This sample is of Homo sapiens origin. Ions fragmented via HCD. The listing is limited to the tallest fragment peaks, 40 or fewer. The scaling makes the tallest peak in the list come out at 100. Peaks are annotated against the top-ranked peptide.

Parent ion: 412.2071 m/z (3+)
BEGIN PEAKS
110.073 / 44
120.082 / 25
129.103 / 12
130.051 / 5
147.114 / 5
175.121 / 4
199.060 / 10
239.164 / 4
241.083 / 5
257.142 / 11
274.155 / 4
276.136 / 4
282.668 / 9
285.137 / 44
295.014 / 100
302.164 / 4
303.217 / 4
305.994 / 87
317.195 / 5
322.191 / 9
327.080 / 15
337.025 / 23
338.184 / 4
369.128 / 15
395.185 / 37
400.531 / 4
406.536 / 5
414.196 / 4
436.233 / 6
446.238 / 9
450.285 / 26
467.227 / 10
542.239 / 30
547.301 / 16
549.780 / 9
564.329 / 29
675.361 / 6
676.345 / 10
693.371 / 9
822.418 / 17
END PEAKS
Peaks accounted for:
110.073 imm(H)
120.082 imm(F)
129.103 y1-H2O
147.114 y1
257.142 a2
274.155 y4-NH3²⁺
276.136 internal-FQ
282.668 y4²⁺
285.137 b2
303.217 y2
338.184 y5-H2O²⁺
395.185 b3-H2O
450.285 y3
467.227 y7-NH3²⁺
542.239 b4
547.301 y4-NH3
564.329 y4
675.361 y5-H2O
676.345 y5-NH3
693.371 y5
822.418 y6
Peptide call: HFQEENFRK [99%]
Mods: none | Mass error: +8.4 ppm | Share of listed intensity explained: 53% | Observed mass: 1233.599 Da | Order taken from the database: H1-F2